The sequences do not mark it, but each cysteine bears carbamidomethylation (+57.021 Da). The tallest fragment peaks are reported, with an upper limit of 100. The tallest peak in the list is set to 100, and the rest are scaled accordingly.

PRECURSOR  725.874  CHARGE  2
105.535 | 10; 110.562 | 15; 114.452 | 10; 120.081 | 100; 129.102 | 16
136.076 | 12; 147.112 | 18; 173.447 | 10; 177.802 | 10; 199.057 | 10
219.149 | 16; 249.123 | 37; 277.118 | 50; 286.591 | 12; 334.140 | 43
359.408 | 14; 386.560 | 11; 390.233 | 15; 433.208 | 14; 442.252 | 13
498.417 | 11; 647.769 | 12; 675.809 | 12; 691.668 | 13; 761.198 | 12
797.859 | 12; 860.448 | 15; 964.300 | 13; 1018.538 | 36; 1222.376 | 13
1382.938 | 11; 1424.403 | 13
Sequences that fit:
* ADFVLEDGTLDKK (fairly confident)
Theoretical neutral mass: 1449.7351 Da | Share of listed intensity explained: 40% | Bond coverage: 4 of 12 | From protein: Protein disulfide-isomerase (LOC115582785, A0A671XCS0) | Residues: 250-262 | Measured neutral mass: 1449.733 Da | Order taken from the database: A1-F3, L5-L10, D11-K12
Interpreted peaks: [(120.08, "imm F"), (334.14, "b3"), (1018.54, "y9"), (147.11, "y1"), (129.10, "y1-18"), (390.23, "y3"), (433.21, "b4")]

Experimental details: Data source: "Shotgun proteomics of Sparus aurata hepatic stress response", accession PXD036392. Species sampled: Sparus aurata. Sample conditions: material: liver; trial: overcrowding; time: 54 days. The proteins underwent trypsin digestion. Mass spectrometer used: Q Exactive.